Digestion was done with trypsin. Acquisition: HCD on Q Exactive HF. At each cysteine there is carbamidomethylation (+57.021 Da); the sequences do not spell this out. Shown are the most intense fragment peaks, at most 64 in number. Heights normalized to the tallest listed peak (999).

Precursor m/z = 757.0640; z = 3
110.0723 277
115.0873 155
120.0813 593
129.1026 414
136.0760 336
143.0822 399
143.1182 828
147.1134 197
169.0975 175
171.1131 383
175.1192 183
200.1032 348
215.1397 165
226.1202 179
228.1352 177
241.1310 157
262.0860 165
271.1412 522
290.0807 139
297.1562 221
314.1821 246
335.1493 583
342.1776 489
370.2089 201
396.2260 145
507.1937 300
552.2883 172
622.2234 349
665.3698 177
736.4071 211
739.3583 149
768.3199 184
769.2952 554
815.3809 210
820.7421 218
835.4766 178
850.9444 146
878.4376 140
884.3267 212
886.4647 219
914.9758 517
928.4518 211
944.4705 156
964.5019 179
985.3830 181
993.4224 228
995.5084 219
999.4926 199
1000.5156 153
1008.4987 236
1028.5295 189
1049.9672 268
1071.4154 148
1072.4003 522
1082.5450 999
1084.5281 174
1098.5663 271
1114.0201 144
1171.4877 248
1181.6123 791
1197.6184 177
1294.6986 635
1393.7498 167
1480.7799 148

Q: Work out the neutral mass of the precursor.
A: Result 2268.170 Da; calc: (m/z − 1.00728) × 3.

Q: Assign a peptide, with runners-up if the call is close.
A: AAAGAVGAGYSVIVSCVALNHGPK
Confidence: confident, 99%

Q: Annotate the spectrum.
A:
110.0723,imm H
115.0873,a2+
129.1026,y1-H2O+
136.0760,imm Y
143.0822,b2+
143.1182,internal-AV-CO
147.1134,y1+
171.1131,internal-AV
200.1032,internal-AAG
228.1352,internal-LN
271.1412,b4+
314.1821,a5+
342.1776,b5+
552.2883,y5+
665.3698,y6+
736.4071,y7+
835.4766,y8+
850.9444,y16++
886.4647,y17++
914.9758,y18++
964.5019,y19++
995.5084,y9+
1028.5295,y21++
1082.5450,y10+
1181.6123,y11+
1294.6986,y12+
1393.7498,y13+
1480.7799,y14+

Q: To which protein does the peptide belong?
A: Transmembrane 4 L six family member 4 (tm4sf4, Q6DBQ4), residues 96 to 119.

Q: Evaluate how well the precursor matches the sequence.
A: The theoretical m/z is 757.0634, which gives an error of +0.7 ppm.

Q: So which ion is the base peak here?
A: That peak, m/z 1082.5450, is y10+: the last 10 residues (SCVALNHGPK), charge 1+.